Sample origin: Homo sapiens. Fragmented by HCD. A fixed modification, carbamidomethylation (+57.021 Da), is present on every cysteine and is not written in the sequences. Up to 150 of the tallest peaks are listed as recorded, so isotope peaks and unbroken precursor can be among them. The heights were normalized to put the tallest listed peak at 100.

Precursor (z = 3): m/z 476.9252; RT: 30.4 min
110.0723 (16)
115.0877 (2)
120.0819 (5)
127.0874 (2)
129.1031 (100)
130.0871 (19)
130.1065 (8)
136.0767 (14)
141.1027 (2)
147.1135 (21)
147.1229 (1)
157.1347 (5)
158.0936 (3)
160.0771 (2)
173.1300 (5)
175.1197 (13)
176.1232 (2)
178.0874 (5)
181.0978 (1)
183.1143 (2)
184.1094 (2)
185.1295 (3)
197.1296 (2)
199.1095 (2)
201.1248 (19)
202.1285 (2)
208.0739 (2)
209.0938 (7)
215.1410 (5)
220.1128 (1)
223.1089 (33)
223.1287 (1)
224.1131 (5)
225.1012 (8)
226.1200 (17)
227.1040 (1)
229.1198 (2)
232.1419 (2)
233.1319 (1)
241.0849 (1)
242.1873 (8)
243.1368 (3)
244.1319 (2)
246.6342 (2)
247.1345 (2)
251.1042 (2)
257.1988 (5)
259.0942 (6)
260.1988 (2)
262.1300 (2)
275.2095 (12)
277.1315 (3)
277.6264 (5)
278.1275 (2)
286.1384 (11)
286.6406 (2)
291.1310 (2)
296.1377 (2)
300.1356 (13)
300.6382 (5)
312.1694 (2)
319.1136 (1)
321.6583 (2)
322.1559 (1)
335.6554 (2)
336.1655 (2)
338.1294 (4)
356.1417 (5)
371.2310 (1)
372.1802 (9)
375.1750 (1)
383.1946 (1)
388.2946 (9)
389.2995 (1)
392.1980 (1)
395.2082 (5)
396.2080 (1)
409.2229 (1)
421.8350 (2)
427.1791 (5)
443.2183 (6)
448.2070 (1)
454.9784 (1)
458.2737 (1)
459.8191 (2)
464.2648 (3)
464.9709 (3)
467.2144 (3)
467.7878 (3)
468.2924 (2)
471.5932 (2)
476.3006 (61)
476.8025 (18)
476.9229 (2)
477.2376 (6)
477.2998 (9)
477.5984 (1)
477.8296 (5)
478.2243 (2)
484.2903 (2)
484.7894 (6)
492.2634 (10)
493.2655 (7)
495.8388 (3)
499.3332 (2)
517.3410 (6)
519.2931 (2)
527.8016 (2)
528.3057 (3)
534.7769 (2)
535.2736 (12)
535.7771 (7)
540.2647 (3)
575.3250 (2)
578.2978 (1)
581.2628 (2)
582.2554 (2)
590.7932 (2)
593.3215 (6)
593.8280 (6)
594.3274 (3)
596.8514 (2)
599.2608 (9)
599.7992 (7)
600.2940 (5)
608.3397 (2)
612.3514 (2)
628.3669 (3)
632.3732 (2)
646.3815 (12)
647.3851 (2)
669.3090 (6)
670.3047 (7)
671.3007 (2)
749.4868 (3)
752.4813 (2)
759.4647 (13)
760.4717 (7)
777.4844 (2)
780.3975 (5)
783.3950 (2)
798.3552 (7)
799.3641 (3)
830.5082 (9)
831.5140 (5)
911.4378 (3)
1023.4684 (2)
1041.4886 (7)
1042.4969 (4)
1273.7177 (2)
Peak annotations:
110.0723: imm(H)
129.1031: y1-H2O
130.0871: y1-NH3
130.1065: y1-H2O iso1
147.1135: y1
257.1988: y2-H2O
275.2095: y2
278.1275: int. SHA-H2O
291.1310: b5-H2O^2
296.1377: int. SHA
300.1356: b5^2
300.6382: b5^2 iso1
335.6554: b6^2
338.1294: int. MSH-H2O
356.1417: int. MSH
371.2310: y6-H2O^2
372.1802: int. LEE
383.1946: b7-H2O^2
388.2946: y3
389.2995: y3 iso1
392.1980: b7^2
409.2229: int. SHAL
427.1791: int. MSHA
443.2183: int. ALEE
448.2070: b8-NH3^2
484.2903: y8^2
499.3332: y4-H2O
517.3410: y4
519.2931: y9-NH3^2
527.8016: y9^2
581.2628: b5-H2O
582.2554: b5-NH3
593.3215: y10^2
593.8280: y10^2 iso1
594.3274: y10^2 iso2
599.2608: b5
628.3669: y5-H2O
646.3815: y5
647.3851: y5 iso1
670.3047: b6
759.4647: y6
760.4717: y6 iso1
783.3950: b7
830.5082: y7
831.5140: y7 iso1
1023.4684: b9-H2O
1041.4886: b9
1042.4969: b9 iso1
Plausible peptides:
1. SRMSHALEEIKK	probable
Modifications: none
Elemental formula: C60H105N19O19S
Theoretical neutral mass: 1427.7555 Da
Protein match: KH domain-containing, RNA-binding, signal transduction-associated protein 2 (KHDRBS2, Q5VWX1)
Position in protein: 146-157
Precursor neutral mass: 1427.754 Da
Order taken from the database: S1-R2